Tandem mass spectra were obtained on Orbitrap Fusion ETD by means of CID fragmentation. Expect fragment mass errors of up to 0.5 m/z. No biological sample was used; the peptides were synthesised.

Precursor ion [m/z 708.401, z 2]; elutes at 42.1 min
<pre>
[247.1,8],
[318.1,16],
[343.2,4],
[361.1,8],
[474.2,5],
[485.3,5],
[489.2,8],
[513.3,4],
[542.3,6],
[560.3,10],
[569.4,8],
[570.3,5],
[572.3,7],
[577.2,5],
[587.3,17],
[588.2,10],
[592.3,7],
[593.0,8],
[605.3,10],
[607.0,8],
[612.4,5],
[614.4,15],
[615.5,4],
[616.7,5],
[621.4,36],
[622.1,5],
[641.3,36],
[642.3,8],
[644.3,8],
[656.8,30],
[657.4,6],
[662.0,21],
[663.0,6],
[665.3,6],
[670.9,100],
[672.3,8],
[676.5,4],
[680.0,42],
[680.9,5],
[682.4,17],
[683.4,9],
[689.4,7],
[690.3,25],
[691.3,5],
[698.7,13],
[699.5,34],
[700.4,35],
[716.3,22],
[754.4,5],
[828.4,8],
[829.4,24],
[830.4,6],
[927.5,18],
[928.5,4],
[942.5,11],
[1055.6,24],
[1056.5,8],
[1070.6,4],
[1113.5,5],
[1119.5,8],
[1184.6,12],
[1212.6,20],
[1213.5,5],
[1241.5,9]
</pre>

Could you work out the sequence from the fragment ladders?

The precursor m/z of 708.401 at charge 2+ translates to a neutral mass of 1414.787 Da.

y ions, from the C-terminus, starting at water plus a proton (19.018):
y(n) 361.1: +342.1 = a gap that may be R + W (this step gives no order)
y(n) 489.2: +128.1 = K/Q
y(n) 588.2: +99.0 = V
y(n) 716.3: +128.1 = K/Q
y(n) 829.4: +113.1 = L/I
y(n) 942.5: +113.1 = L/I
y(n) 1070.6: +128.1 = K/Q
MH+ minus the last y ion: 345.2 = residues not identified by this step

We read the b series from the N-terminus, starting from a proton (1.007):
b(n) 474.2: +473.2 = residues not identified by this step
b(n) 587.3: +113.1 = L/I
b(n) 700.4: +113.1 = L/I
b(n) 828.4: +128.0 = K/Q
b(n) 927.5: +99.1 = V
b(n) 1055.6: +128.1 = K/Q
b(n) 1184.6: +129.0 = E
b(n) 1241.5: +56.9 = G
Step from the final b ion to the whole peptide (MH+ - H2O): 156.3 = a gap that may be R, or G + V (this step gives no order)

What the steps support is [345.2](K/Q)LL(K/Q)V(K/Q)EG[156.3]; they leave the rest open. I and L are not distinguished.

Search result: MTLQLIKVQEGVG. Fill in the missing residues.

- MTL: calculated 345.172, observed 345.2
- VG: calculated 156.090, observed 156.3
Whole peptide: calculated 1414.785 Da, measured 1414.787.

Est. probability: 99%
Fragment ions:
361.1  y4+
489.2  y5+
588.2  y6+
716.3  y7+
829.4  y8+
942.5  y9+
1070.6  y10+
592.3  y11++
474.2  b4+
587.3  b5+
700.4  b6+
828.4  b7+
927.5  b8+
1055.6  b9+
1184.6  b10+
1241.5  b11+
621.4  b11++
670.9  b12++
343.2  y4-H2O+
569.4  b5-H2O+
682.4  b6-H2O+
318.1  a3+
672.3  a6+
699.5  p-H2O++
683.4  b6-H2O+ isotope
830.4  y8+ isotope
928.5  b8+ isotope
1056.5  b9+ isotope